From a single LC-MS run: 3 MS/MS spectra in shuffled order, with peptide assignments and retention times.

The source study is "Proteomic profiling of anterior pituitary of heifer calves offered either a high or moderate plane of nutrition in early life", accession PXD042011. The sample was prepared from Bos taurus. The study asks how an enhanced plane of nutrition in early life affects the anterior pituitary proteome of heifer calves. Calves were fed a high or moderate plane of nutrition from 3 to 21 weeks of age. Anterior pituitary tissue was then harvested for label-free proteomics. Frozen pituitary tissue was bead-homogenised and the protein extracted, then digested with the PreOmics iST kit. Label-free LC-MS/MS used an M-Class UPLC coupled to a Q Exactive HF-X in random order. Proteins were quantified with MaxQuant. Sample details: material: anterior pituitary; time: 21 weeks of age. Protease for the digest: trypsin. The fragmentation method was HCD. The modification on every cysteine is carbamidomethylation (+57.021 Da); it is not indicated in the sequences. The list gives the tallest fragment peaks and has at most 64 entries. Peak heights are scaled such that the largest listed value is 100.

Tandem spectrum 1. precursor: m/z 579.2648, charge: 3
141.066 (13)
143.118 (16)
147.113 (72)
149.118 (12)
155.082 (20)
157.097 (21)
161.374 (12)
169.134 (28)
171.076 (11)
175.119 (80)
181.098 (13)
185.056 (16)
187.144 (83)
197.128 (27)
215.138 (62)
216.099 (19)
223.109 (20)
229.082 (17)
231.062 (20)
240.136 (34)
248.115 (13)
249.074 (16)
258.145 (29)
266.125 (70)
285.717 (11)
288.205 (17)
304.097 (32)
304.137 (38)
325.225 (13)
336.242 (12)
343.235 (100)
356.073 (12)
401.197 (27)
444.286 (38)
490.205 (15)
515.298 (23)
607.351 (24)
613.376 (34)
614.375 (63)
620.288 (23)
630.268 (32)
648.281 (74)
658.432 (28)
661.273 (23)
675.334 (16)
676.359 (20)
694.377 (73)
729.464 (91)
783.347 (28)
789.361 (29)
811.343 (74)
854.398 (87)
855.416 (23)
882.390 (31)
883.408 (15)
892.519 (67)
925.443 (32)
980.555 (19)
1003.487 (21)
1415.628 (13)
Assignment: SRMDGTYACSYTPVK
Match confidence: 0.99
Other candidates: n/a
Peak assignments: 343.235 y3, 854.398 y7, 648.281 b6, 811.343 b7, 694.377 y6, 147.113 y1, 444.286 y4, 630.268 b6-H2O, 304.097 MDG internal, 925.443 y8, 882.390 b8, 783.347 a7, 607.351 y5, 620.288 a6, 676.359 y6-H2O, 490.205 b4, 325.225 y3-H2O
tR = 26.2 min

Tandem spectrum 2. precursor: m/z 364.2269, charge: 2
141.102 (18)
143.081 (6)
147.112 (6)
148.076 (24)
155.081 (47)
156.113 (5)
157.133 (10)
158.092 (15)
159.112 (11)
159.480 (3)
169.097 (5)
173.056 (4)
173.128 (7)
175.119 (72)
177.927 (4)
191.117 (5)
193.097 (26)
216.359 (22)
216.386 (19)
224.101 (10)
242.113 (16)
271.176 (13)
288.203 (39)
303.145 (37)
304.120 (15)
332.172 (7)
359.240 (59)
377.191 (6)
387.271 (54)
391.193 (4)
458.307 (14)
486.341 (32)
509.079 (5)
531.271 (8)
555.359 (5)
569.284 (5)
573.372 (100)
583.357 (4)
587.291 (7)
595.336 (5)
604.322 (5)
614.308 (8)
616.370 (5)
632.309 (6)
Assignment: GPSVVLR
Match confidence: 0.99
Other candidates: n/a
Peak assignments: 573.372 y5, 175.119 y1, 387.271 y3, 155.081 b2, 288.203 y2, 486.341 y4, 242.113 b3, 158.092 y1-NH3, 271.176 y2-NH3, 224.101 b3-H2O, 555.359 y5-H2O
tR = 20.9 min

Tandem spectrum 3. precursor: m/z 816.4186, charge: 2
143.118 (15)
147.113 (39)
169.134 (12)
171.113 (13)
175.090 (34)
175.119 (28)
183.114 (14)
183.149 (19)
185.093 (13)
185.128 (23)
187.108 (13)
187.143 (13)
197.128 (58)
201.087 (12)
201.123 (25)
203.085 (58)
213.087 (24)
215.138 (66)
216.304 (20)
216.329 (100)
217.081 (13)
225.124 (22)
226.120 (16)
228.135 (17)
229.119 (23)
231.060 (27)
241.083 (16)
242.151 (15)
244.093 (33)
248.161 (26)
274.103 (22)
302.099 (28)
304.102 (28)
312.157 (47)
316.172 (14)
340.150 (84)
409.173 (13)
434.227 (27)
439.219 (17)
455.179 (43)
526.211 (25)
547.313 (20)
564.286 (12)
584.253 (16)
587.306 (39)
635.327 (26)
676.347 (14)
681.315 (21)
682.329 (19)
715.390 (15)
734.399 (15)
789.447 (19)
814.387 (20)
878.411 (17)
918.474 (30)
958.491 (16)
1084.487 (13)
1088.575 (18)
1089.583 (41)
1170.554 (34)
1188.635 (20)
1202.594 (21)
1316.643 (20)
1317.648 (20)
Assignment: MAINNGLEIEIGETK
Match confidence: 0.99
Other candidates: n/a
Peak assignments: 203.085 b2, 147.113 y1, 175.090 a2, 918.474 y8, 434.227 y4, 248.161 y2, 547.313 y5, 1317.648 y12 isotope, 1316.643 y12, 789.447 y7, 1088.575 y10, 584.253 b6-NH3, 715.390 y13++, 676.347 y6, 316.172 b3
tR = 64.8 min